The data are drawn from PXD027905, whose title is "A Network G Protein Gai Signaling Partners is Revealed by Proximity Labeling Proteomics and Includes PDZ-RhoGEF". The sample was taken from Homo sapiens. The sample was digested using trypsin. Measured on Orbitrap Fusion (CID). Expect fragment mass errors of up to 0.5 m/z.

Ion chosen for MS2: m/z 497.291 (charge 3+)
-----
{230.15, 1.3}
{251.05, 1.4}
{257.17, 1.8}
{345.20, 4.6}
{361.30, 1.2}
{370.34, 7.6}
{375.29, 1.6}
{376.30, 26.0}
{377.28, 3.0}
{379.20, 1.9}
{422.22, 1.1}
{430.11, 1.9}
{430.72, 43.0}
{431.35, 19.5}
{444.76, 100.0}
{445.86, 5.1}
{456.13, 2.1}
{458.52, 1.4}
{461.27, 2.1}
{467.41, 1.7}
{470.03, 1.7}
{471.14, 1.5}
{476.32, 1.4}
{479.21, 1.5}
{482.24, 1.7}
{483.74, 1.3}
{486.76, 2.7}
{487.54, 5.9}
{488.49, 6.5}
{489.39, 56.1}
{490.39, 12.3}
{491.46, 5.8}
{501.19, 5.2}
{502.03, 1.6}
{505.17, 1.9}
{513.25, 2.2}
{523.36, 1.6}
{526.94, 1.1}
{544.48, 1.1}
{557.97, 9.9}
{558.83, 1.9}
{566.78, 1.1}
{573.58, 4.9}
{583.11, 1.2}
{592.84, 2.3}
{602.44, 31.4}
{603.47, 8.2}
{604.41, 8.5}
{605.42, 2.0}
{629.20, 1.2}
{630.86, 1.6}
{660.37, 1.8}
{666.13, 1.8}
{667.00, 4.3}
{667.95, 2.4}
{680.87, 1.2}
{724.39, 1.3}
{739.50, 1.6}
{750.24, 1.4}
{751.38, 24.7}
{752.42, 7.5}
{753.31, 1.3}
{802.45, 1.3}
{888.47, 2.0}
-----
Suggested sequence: [TMT6plex]-DVC[Carbamidomethyl]FHLLK[TMT6plex] (very strong, 99%)
Modified residues: a TMT 6/10/11-plex tag on the N-terminus, carbamidomethylation on C3 and a TMT 6/10/11-plex tag on K8
Formula: C63[13C]8H114N14[15N]2O16S
Protein: Nuclear pore complex protein Nup98-Nup96 (NUP98, P52948)
Protein positions: 1490-1497
Species: Homo sapiens
Stretches of unproven order: V2-C3
Labelled peaks:
ion	m/z
b5²⁺	444.76
y2	489.39
y3	602.44
y1	376.30
b4	751.38
y2+i	490.39
b7²⁺	557.97
b3	604.41
y3+i	603.47
y4²⁺	370.34
b4+i	752.42
b6²⁺	501.19
y7²⁺	573.58
b1	345.20
y1+i	377.28
b3+i	605.42